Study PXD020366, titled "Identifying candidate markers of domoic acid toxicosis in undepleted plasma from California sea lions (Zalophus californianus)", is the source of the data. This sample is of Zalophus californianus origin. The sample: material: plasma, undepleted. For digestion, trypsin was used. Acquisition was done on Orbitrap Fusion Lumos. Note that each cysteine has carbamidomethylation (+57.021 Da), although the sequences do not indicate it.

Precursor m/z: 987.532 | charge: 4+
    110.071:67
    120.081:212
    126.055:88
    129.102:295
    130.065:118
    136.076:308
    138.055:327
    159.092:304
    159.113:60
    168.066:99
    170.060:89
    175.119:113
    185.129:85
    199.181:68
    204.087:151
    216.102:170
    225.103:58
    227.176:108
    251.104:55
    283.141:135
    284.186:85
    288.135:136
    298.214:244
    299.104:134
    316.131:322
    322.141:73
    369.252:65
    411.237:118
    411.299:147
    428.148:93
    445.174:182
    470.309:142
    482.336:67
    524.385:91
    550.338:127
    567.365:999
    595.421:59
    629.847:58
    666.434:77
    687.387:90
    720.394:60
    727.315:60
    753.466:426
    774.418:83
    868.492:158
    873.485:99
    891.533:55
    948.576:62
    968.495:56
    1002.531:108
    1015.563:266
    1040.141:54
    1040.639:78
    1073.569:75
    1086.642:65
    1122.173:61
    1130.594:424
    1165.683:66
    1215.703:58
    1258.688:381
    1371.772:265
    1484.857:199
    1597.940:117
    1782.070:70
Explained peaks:
175.12: y1
470.31: y4
567.37: y5
284.19: y5++
666.43: y6
753.47: y7
868.49: y8
1015.56: y9
1130.59: y10
1258.69: y11
629.85: y11++
1371.77: y12
1484.86: y13
1597.94: y14
1782.07: y16
891.53: y16++
1040.14: y19++
1215.70: y22++
316.13: b2
445.17: b3
727.32: b6
968.50: b8
550.34: y5-NH3
288.14: a2
185.13: int(AL)
199.18: int(LL-CO)
227.18: int(LL)
251.10: int(YS)
283.14: int(PGQ)
298.21: int(ALL)
322.14: int(SYA)
369.25: int(ALLA)
411.24: int(PGQK)
411.30: int(LLAL)
687.39: int(PGQKLY)
120.08: imm(F)
136.08: imm(Y)
159.09: imm(W)
1040.64: y19++ isotope
Proposed peptide: WEEPGQKLYSVEATSYALLALLLLKDFDSVPPVVR
Estimated confidence: 0.99
Modifications: none | Theoretical neutral mass: 3946.1132 Da | Bonds covered: 19 of 34 | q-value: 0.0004 | Protein's organism: Zalophus californianus | Observed mass: 3946.099 Da | Residues whose order the peaks leave open: W1-E2, P4-Q6, K7-L8, Y9-A13, T14-Y16, A17-L19, A20-L21, P32-V34